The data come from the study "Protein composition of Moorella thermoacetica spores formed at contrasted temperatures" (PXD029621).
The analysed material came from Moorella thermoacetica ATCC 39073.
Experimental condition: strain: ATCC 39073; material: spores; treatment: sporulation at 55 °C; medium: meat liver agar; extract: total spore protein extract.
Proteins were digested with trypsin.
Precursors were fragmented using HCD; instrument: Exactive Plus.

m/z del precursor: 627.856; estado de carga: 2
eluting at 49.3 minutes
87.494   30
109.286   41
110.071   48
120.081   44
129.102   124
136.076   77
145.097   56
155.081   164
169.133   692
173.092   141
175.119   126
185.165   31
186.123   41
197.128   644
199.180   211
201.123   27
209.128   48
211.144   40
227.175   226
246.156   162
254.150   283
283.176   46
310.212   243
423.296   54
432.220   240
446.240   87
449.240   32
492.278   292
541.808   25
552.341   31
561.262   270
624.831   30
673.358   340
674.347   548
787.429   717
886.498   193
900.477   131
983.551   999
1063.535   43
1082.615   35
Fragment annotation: y1 175.12; y2 246.16; y4 432.22; y5 561.26; y6 674.35; y7 787.43; y8 886.50; y9 983.55; y9^2 492.28; y10 1082.62; y10^2 541.81; b2 173.09; b2-H2O 155.08; b3-H2O 254.15; a2 145.10; int(VP-CO) 169.13; int(VP) 197.13; int(IL-CO) 199.18; int(TV) 201.12; int(IL) 227.18; int(PVI) 310.21; int(PVIL) 423.30; int(PVILE) 552.34
Plausible peptides:
* ATVPVILEGEAR - almost certain
Mods: none; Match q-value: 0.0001; Observed mass: 1253.697 Da